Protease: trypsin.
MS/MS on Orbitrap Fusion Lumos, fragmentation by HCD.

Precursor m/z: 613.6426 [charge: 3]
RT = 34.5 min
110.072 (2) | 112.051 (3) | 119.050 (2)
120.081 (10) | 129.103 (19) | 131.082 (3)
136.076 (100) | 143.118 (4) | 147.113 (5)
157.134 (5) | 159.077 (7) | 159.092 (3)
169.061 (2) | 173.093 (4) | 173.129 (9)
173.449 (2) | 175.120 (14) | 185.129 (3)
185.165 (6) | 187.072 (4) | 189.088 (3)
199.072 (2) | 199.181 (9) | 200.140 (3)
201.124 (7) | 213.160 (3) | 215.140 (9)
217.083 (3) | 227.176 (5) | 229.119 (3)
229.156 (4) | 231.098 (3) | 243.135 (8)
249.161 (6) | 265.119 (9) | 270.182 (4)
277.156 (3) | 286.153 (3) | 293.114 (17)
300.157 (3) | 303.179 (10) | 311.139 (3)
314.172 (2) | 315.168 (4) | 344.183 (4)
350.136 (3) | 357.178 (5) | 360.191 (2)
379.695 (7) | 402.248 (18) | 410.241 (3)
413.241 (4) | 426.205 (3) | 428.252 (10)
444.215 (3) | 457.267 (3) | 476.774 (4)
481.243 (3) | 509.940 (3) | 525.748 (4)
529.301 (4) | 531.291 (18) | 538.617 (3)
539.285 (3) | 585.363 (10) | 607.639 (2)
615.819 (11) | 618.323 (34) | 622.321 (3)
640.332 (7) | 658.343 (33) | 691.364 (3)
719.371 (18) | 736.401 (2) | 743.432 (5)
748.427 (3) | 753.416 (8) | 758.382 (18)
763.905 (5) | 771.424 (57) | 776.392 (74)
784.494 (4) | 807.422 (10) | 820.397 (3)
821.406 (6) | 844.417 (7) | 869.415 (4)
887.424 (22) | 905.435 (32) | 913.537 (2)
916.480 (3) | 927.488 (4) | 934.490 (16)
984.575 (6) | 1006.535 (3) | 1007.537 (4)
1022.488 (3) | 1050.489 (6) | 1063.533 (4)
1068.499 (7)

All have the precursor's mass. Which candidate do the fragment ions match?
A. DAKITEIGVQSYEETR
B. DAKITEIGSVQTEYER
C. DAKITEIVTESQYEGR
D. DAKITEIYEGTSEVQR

Which one? D, DAKITEIYEGTSEVQR. Matches (b and y ions) = 8 for A, 9 for B, 8 for C and 18 for D.

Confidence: almost certain, 99%
Fragment assignments: 136.076: immonium Y; 159.077: a2; 169.061: b2-H2O; 175.120: y1; 187.072: b2; 189.088: TS internal; 199.072: SE-H2O internal; 200.140: AK internal; 201.124: EV-CO internal; 215.140: IT internal; 217.083: SE internal; 229.119: EV internal; 231.098: TE internal; 243.135: EI internal; 249.161: IY-CO internal; 265.119: YE-CO internal; 277.156: IY internal; 286.153: y2-NH3; 293.114: YE internal; 303.179: y2; 315.168: b3; 344.183: ITE internal; 350.136: YEG internal; 357.178: EVQ internal; 360.191: y6++; 379.695: y7-H2O++; 402.248: y3; 410.241: b4-H2O; 428.252: b4; 444.215: y8-H2O++; 457.267: ITEI internal; 525.748: y9-H2O++; 529.301: b5; 531.291: y4; 607.639: p-H2O+++; 618.323: y5; 640.332: b6-H2O; 658.343: b6; 719.371: y6; 743.432: a7; 753.416: b7-H2O; 758.382: y7-H2O; 771.424: b7; 776.392: y7; 887.424: y8-H2O; 905.435: y8; 916.480: b8-H2O; 934.490: b8; 1050.489: y9-H2O; 1063.533: b9; 1068.499: y9